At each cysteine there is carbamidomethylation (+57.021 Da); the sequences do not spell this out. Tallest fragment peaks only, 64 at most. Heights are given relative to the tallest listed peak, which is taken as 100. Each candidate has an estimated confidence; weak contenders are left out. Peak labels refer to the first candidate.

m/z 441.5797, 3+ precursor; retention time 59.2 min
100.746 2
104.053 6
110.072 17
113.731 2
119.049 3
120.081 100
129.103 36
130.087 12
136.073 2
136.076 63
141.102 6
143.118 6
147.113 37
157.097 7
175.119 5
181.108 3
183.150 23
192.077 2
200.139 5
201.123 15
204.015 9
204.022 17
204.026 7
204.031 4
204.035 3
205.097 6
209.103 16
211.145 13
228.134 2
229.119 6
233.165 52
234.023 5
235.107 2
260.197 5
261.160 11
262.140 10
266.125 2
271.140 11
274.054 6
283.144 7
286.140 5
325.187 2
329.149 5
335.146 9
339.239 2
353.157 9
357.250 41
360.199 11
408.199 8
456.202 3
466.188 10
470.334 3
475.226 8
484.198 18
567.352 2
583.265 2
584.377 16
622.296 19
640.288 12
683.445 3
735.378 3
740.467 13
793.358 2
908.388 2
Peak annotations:
147.11: y1 +K
260.20: y2 +I
357.25: y3 +P
470.33: y4 +L
584.38: y5 +N
683.45: y6 +V
740.47: y7 +G
209.10: b2 +AH
266.13: b3 +G
353.16: b4 +S
484.20: b5 +M
583.27: b6 +V
640.29: b7 +G
129.10: y1-H2O
130.09: y1-NH3
339.24: y3-H2O
567.35: y5-NH3
335.15: b4-H2O
466.19: b5-H2O
181.11: a2
456.20: a5
271.14: internal-GVN
325.19: internal-NLP
104.05: immonium M
110.07: immonium H
Leading candidate: AHGSMVGVNLPIK
ID confidence: 0.99
Monoisotopic mass: 1321.7176 Da
Mass error: -0.3 ppm
Share of listed intensity explained: 39%
Backbone bonds with an ion: 11 of 12
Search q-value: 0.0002
Precursor neutral mass: 1321.717 Da
Stretches of unproven order: A1-H2

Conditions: Peptides were generated by digestion with trypsin. Measured on Q Exactive.